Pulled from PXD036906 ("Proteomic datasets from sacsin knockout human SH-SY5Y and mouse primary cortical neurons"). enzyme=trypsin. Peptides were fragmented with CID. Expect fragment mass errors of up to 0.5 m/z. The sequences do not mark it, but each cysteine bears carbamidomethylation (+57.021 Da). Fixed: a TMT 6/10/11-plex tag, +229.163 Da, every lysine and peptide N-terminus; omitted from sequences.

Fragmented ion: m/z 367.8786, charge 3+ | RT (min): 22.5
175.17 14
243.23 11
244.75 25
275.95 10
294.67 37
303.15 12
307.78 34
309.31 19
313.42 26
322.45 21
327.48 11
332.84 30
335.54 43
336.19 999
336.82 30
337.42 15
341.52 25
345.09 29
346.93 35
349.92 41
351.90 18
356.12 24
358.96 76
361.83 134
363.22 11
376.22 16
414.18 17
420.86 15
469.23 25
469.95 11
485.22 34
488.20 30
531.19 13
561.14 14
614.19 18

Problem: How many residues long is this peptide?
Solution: It contains 8 residues.

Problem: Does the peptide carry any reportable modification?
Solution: No modifications to list.

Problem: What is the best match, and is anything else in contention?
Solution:
1. ALAEGQQR 0.95

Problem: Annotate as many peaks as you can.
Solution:
- 336.19: b5^2
- 361.83: prec-H2O^3
- 307.78: b4^2
- 485.22: b3
- 488.20: y4
- 244.75: y4^2

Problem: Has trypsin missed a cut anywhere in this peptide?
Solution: There are none.

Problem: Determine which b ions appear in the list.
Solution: b3, b4 and b5.